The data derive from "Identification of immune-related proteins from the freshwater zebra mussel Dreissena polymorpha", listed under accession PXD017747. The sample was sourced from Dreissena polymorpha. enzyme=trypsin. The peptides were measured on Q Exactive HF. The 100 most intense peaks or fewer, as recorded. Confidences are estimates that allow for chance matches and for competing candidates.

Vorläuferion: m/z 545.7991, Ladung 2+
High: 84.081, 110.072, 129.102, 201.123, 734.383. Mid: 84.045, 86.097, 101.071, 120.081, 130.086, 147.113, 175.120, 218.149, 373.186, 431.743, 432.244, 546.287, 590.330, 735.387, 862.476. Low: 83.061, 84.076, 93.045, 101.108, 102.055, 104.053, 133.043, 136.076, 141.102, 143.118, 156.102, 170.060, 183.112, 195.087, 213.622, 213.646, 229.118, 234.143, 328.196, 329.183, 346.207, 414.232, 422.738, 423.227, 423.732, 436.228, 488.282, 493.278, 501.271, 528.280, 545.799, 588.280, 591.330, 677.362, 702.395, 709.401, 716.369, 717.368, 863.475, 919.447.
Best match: DIKGSPFQAK
ID confidence: firm
Lower-ranked matches: -
PTMs: none | Monoisotopic mass: 1089.5819 Da | Mass error: +1.6 ppm | Matched intensity: 74% | Bond coverage: 9 of 9 | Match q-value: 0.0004 | Protein: Filamin-A (DPMN_032751, A0A9D4RKE0) | Position in protein: 149-158 | Organism: Dreissena polymorpha | Stretches of unproven order: none
Fragment matches: 84.045 immonium Q-NH3, 84.081 immonium K-NH3, 86.097 immonium L/I, 101.071 immonium Q, 101.108 immonium K, 120.081 immonium F, 129.102 y1-H2O, 130.086 y1-NH3, 147.113 y1, 201.123 a2, 218.149 y2, 229.118 b2, 328.196 y3-H2O, 329.183 y3-NH3, 346.207 y3, 373.186 internal-PFQ, 414.232 b4, 422.738 y8-H2O^2+, 423.227 y8-NH3^2+, 423.732 y8-NH3^2+ iso1, 431.743 y8^2+, 432.244 y8^2+ iso1, 488.282 y9^2+, 493.278 y4, 501.271 b5, 545.799 p^2+, 590.330 y5, 591.330 y5 iso1, 677.362 y6, 716.369 y7-H2O, 717.368 y7-H2O iso1, 734.383 y7, 735.387 y7 iso1, 862.476 y8, 863.475 y8 iso1